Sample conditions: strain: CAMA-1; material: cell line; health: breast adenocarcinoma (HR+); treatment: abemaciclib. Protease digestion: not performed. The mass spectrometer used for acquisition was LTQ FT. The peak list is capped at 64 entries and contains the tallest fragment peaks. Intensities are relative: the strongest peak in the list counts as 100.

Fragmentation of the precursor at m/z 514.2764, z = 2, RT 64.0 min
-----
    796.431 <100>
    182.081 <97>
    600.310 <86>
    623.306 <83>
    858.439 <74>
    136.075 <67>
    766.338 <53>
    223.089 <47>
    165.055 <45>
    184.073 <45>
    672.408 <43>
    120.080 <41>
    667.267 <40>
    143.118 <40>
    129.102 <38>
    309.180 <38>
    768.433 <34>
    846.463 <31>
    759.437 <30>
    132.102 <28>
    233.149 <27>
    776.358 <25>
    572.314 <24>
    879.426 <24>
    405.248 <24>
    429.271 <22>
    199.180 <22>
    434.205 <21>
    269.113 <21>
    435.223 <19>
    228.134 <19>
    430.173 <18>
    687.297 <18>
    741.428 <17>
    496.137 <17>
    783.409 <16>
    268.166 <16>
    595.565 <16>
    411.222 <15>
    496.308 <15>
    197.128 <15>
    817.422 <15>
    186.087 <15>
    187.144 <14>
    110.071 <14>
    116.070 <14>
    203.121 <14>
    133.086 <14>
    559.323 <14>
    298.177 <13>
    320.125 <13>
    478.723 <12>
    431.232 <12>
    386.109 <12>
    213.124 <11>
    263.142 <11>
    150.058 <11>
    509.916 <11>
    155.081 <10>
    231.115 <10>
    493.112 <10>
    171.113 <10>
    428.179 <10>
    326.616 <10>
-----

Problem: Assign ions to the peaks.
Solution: 182.081 y1 | 269.113 y2 | 623.306 y6 | 405.248 b3 | 559.323 b5 | 672.408 b6 | 759.437 b7 | 846.463 b8 | 741.428 b7-18 | 268.166 int(PGL) | 431.232 int(LYPG) | 136.075 Y immonium

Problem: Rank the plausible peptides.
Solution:
- KLYPGLSSY | high

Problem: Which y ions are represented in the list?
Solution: y1, y2 and y6.